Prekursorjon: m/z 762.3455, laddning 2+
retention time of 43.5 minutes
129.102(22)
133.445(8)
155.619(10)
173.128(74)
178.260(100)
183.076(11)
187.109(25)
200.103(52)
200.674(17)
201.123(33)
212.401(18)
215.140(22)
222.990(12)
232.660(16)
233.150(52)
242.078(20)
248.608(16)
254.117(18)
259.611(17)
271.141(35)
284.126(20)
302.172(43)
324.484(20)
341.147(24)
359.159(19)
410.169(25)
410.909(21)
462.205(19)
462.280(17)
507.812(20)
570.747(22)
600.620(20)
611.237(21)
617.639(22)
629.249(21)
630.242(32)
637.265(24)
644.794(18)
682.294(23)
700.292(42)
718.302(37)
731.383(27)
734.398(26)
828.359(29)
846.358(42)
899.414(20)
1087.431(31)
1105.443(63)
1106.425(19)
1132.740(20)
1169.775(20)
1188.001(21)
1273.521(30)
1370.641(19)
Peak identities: y2 at 233.150, b2 at 200.103, b3 at 271.141, b8 at 718.302, b9 at 846.358, b12 at 1105.443, y2-H2O at 215.140, y3-H2O at 302.172, b2-NH3 at 183.076, b3-NH3 at 254.117, b4-NH3 at 341.147, b7-H2O at 629.249, b7-NH3 at 630.242, b8-H2O at 700.292, b9-H2O at 828.359, b12-H2O at 1087.431, b14-H2O at 1273.521, internal SL-CO at 173.128, internal VS at 187.109, internal SL at 201.123, internal GSDV at 359.159
Likeliest peptide: QAASSDSAQGSDVSLT
Reliability: 90%
Other contenders: none
PTMs: none
Elemental formula: C59H98N18O29
Calculated monoisotopic mass: 1522.6747 Da
Backbone bonds with an ion: 6 of 15
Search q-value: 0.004
Observed mass: 1522.676 Da
Residues whose order the peaks leave open: Q1-A2, S4-A8, G10-D12, V13-S14, L15-T16

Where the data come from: Sample species: Homo sapiens. Sample conditions: clinical group: acute myeloid leukemia; extract: HLA-bound peptides (immunoprecipitation). These are peptides measured without any protease digest. Acquired with HCD fragmentation.